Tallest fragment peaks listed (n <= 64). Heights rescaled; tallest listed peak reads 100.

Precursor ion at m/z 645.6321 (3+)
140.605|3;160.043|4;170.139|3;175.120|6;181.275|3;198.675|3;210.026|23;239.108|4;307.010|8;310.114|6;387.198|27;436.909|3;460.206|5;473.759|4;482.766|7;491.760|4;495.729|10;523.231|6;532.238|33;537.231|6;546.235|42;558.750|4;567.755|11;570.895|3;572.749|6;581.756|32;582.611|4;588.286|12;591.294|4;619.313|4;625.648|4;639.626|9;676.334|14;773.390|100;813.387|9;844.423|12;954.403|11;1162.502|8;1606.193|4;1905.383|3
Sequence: GDHSSREQGHAPGGTSQAR [strong]
Modified residues: none
Bond coverage: 8 of 18
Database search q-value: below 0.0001
From protein: Insulin-like growth factor 2 mRNA-binding protein 2 (IGF2BP2, Q9Y6M1)
Protein positions: 172-190
Peak annotations: 175.120 y1; 619.313 y6; 676.334 y7; 773.390 y8; 387.198 y8^2; 844.423 y9; 813.387 y16^2; 588.286 y17^3; 310.114 b3; 954.403 b9; 546.235 b10^2; 1162.502 b11; 581.756 b11^2; 537.231 b10-18^2; 572.749 b11-18^2; 639.626 precursor-18^3

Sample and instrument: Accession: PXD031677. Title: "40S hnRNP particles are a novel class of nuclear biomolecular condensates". Source organism: Homo sapiens. Enzyme used for proteolysis: trypsin.